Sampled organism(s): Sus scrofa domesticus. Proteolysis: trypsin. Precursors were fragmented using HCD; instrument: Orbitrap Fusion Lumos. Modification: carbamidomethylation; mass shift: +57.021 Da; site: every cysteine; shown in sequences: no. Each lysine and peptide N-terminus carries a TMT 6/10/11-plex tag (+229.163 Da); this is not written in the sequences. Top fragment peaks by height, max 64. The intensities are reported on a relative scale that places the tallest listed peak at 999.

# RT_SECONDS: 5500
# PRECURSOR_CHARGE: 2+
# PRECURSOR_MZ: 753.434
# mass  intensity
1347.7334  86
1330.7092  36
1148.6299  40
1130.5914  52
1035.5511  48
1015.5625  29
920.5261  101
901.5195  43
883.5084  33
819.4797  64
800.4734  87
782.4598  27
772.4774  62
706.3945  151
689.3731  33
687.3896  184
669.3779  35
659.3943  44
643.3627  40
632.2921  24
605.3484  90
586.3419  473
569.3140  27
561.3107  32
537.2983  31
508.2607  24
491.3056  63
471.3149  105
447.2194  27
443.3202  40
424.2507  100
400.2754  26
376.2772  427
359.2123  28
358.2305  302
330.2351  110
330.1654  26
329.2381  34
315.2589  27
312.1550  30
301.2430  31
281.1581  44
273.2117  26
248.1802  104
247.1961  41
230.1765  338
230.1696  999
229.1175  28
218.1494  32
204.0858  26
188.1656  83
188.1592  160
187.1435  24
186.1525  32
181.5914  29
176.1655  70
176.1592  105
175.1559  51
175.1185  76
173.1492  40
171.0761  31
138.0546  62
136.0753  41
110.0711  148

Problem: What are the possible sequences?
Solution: QLDTLTNDK, probability 0.99

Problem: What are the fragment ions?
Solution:
mz,ion
229.1175,internal LD
230.1696,tag ion
312.1550,internal LDT-H2O
330.1654,internal LDT
330.2351,a_1
358.2305,b_1
376.2772,y_1
443.3202,a_2
471.3149,b_2
491.3056,y_2
569.3140,b_3-NH3
586.3419,b_3
605.3484,y_3
659.3943,a_4
669.3779,b_4-H2O
687.3896,b_4
689.3731,y_4-NH3
706.3945,y_4
772.4774,a_5
782.4598,b_5-H2O
800.4734,b_5
819.4797,y_5
883.5084,b_6-H2O
901.5195,b_6
920.5261,y_6
1015.5625,b_7
1035.5511,y_7
1130.5914,b_8
1148.6299,y_8

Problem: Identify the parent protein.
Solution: Keratin 8 (KRT8, A0A4X1WBM7), residues 198 to 206; it is shared, with other genes numbering 1.

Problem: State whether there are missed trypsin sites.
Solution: No, none.

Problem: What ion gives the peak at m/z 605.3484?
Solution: m/z 605.3484 is labelled y_3, which refers to the last 3 residues (NDK), charge 1+.

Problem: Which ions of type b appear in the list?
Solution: b1, b2, b3, b4, b5, b6, b7 and b8.